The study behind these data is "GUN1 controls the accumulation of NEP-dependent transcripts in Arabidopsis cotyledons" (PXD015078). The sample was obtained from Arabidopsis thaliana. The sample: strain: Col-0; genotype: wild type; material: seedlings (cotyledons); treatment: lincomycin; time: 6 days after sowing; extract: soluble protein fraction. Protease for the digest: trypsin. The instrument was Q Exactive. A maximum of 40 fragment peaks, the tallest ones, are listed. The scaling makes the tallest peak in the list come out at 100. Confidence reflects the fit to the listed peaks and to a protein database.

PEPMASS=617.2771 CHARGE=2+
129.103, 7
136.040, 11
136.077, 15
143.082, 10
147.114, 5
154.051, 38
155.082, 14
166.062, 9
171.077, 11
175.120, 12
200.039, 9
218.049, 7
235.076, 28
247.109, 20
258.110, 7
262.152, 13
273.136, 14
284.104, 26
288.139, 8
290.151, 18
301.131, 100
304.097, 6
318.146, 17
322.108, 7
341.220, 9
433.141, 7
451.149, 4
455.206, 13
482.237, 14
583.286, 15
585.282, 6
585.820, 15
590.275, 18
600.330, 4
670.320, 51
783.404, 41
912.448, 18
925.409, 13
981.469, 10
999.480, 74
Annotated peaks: 175.120 [y1+ +R] | 262.152 [y2+ +S] | 482.237 [y4+ +GY] | 583.286 [y5+ +T] | 670.320 [y6+ +S] | 783.404 [y7+ +L] | 912.448 [y8+ +E] | 999.480 [y9+ +S] | 235.076 [b2+ +SM[+15.9949]] | 322.108 [b3+ +S] | 451.149 [b4+ +E] | 981.469 [y9-H2O+] | 171.077 [b2-CH4SO+] | 258.110 [b3-CH4SO+] | 304.097 [b3-H2O+] | 433.141 [b4-H2O+] | 585.282 [prec-CH4SO++] | 136.077 [immonium Y]
Proposed peptides:
1. SM[+15.9949]SELSTGYSR | 99%
Elemental formula: C49H80N14O21S; Calculated monoisotopic mass: 1232.5343 Da; Error: +4.3 ppm; Share of listed intensity explained: 47%; Source protein: Alkaline/neutral invertase CINV1 (CINV1, Q9LQF2); Residues: 44-54